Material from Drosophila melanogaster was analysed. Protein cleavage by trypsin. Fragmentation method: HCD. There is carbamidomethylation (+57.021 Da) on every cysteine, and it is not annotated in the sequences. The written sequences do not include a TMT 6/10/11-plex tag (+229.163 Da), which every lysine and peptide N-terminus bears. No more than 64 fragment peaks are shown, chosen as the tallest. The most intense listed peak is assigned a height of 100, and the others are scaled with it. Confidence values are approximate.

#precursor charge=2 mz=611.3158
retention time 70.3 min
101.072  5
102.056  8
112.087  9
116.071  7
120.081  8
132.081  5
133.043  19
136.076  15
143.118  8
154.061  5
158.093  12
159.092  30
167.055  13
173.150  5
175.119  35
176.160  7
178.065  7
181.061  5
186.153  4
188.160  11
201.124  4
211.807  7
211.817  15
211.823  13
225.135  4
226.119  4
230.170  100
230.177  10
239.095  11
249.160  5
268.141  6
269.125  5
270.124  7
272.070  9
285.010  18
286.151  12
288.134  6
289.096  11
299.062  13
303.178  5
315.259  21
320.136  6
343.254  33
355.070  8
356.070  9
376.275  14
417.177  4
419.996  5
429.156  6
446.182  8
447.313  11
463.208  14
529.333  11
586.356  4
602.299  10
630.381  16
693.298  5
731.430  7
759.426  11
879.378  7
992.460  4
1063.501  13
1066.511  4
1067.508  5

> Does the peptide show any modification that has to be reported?
Nope.

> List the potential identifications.
LWTECQR
Certainty: very high, 99%
Competing matches: none in contention

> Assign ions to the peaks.
imm Q at 101.07, imm E at 102.06, imm R-NH3 at 112.09, imm C(cam) at 133.04, y1-NH3 at 158.09, imm W at 159.09, y1 at 175.12, whole tag at 230.17, y2-NH3 at 286.15, y2 at 303.18, a1 at 315.26, b1 at 343.25, int(WTE) at 417.18, y3-NH3 at 446.18, y3 at 463.21, b2 at 529.33, b3 at 630.38, y5 at 693.30, a4 at 731.43, b4 at 759.43, y6 at 879.38